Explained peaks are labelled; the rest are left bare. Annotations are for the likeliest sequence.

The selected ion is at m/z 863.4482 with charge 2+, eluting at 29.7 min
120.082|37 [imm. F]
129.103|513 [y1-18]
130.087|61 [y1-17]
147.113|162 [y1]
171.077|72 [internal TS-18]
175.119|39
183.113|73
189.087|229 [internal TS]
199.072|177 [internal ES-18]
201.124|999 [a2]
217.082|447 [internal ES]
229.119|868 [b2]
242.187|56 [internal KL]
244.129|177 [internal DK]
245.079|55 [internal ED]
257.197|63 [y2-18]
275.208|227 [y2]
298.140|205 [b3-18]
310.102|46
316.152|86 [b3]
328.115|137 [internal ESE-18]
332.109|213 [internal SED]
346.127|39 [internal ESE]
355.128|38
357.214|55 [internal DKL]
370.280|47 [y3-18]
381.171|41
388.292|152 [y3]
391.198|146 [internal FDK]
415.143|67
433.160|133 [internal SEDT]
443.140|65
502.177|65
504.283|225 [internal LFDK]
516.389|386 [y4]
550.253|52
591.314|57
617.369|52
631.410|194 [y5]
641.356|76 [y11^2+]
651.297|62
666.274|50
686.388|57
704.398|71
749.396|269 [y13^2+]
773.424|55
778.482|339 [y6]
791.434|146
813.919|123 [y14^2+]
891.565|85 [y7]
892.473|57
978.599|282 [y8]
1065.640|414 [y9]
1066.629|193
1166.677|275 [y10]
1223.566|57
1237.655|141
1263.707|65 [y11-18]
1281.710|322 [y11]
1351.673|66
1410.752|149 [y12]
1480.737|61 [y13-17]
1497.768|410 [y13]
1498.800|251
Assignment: VESEDTSSLFDKLKK 99%
Molecular formula: C75H124N18O28
Theoretical neutral mass: 1724.8832 Da
Error: -0.8 ppm
Explained intensity: 83%
From protein: Hypoxia-inducible factor 1-alpha (HIF1A, Q16665)
Taxon: Homo sapiens
Order not fixed by the main ion series: none

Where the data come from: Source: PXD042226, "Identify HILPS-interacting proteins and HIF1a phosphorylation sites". The sample was sourced from Homo sapiens. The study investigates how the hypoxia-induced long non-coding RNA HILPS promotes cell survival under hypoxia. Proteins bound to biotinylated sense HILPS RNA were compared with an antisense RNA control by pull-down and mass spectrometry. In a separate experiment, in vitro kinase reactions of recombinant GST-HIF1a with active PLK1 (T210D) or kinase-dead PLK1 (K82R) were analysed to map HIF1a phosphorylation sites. Experimental condition: material: in vitro kinase reaction (recombinant GST-HIF1a); treatment: kinase: PLK1 K82R (kinase-dead control). Protease used: trypsin. Peptides were fragmented with HCD and the spectra were recorded on Q Exactive.